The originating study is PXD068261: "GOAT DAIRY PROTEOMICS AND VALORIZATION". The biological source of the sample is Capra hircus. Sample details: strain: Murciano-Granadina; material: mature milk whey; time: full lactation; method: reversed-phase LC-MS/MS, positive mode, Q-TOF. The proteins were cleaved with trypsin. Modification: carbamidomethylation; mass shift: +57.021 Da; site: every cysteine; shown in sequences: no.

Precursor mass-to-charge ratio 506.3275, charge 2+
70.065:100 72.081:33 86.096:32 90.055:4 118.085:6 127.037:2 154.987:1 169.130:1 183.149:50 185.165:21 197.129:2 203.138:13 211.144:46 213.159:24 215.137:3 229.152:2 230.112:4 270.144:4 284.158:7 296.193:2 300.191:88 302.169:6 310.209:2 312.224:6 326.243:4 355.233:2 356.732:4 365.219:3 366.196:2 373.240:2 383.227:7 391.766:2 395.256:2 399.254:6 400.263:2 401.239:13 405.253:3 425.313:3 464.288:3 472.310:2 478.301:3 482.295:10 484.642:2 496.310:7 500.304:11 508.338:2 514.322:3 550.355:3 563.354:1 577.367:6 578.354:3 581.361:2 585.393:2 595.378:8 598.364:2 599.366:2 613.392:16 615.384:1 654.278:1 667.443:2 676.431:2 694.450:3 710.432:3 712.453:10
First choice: VLVSTLVPLA 99%
Monoisotopic mass: 1010.6376 Da; Intensity explained: 83%; Bond coverage: 8 of 9; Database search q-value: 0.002; Observed mass: 1010.640 Da; Residues whose order the peaks leave open: V1-L2
Annotation:
y1	90.055
y2	203.138
y3	300.191
b2	213.159
b3	312.224
b4	399.254
b5	500.304
b6	613.392
b7	712.453
b5-H2O	482.295
b6-H2O	595.378
b7-H2O	694.450
a2	185.165
a5	472.310
a6	585.393
PL-CO internal	183.149
VP internal	197.129
PL internal	211.144
TL internal	215.137
STL-H2O internal	284.158
STL internal	302.169
LVP internal	310.209
LVST internal	401.239
P immonium	70.065
V immonium	72.081
L/I immonium	86.096